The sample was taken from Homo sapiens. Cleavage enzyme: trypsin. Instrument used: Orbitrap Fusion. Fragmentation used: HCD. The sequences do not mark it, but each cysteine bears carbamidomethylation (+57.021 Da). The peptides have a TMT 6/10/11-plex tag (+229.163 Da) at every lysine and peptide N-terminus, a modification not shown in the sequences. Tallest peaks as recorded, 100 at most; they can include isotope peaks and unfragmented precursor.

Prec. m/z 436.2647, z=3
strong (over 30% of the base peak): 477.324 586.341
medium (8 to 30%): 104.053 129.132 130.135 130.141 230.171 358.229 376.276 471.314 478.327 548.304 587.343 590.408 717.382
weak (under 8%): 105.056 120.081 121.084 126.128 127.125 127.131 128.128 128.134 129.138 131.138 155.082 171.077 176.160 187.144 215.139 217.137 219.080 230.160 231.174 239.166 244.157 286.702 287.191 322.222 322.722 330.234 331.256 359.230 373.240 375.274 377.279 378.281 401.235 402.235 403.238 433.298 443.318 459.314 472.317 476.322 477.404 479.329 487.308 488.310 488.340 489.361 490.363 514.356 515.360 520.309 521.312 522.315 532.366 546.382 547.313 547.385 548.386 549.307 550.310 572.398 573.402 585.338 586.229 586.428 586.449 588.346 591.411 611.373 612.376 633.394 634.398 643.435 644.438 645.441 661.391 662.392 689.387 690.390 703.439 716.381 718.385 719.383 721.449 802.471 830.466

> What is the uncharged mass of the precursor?
It comes to 1305.772 Da, via (m/z − 1.00728) × 3.

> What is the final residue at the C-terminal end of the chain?
K (lysine).

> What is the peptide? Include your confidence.
GALDMLTK (confidence 0.99)

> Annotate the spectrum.
immonium M 104.053
immonium M iso1 105.056
tag reporter 126.128
tag reporter 127.125
tag reporter 127.131
tag reporter 128.128
tag reporter 128.134
tag reporter 129.132
tag reporter 129.138
tag reporter 130.135
tag reporter 130.141
tag reporter 131.138
internal LT-CO 187.144
internal LT 215.139
y2-H2O 2+ 230.160
whole tag 230.171
whole tag iso1 231.174
y2 2+ 239.166
y3-H2O 2+ 286.702
b1 287.191
a2 330.234
b2 358.229
b2 iso1 359.230
y1 376.276
y1 iso1 377.279
y1 iso2 378.281
a3 443.318
y2-H2O 459.314
b3 471.314
b3 iso1 472.317
y2 477.324
y2 iso1 478.327
y2 iso2 479.329
y3-H2O 572.398
y3-H2O iso1 573.402
b4 586.341
b4 iso1 587.343
b4 iso2 588.346
y3 590.408
y3 iso1 591.411
a5 689.387
a5 iso1 690.390
y4-H2O 703.439
b5 717.382
b5 iso1 718.385
b5 iso2 719.383
y4 721.449
a6 802.471
b6 830.466

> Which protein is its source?
L-xylulose reductase (DCXR, Q7Z4W1), residues 154 to 161.

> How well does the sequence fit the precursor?
The error is -0.7 ppm, given a calculated m/z of 436.2650.

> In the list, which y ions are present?
y1, y2, y3 and y4.

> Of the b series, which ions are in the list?
b1, b2, b3, b4, b5 and b6.